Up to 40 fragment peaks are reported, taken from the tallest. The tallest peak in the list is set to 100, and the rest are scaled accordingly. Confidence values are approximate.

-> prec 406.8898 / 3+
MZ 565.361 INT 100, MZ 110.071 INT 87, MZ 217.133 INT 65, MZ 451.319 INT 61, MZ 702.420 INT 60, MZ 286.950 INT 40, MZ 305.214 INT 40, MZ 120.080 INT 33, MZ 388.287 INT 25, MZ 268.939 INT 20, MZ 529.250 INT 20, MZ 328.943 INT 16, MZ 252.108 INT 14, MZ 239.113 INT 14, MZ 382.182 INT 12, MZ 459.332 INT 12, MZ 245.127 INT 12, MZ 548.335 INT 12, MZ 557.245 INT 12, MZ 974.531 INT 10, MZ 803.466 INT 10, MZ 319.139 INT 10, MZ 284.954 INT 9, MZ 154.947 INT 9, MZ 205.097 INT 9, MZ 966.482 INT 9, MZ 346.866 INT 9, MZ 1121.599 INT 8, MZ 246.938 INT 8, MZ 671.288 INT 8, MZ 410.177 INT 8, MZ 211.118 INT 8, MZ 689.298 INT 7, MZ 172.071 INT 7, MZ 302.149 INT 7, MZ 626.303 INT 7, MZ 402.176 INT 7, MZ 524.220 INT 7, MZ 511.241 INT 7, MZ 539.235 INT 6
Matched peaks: 110.071 is imm. H, 120.080 is imm. F, 172.071 is GN internal, 205.097 is FG internal, 211.118 is TH-CO internal, 217.133 is a2, 239.113 is TH internal, 245.127 is b2, 252.108 is HN internal, 302.149 is b3, 305.214 is cleaved tag, 319.139 is b6-NH3²⁺, 410.177 is GNTH internal, 451.319 is y1, 548.335 is y2-NH3, 565.361 is y2, 702.420 is y3, 803.466 is y4, 974.531 is y6, 1121.599 is y7
What it could be:
- PFGNTHNK(tmtpro) [high]
Modifications: a TMTpro tag on K8; Intensity explained: 70%

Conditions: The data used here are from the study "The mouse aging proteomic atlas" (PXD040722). The sample analysed here came from Mus musculus. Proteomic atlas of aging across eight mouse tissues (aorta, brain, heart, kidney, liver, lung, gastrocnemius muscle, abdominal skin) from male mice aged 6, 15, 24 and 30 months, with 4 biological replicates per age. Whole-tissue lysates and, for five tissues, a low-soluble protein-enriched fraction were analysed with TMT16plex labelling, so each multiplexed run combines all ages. Sample conditions: strain: C57BL/6J; genotype: wild type; mixed in run: ages 6, 15, 24 and 30 months. Protein cleavage by trypsin. Data were collected on Orbitrap Fusion Lumos.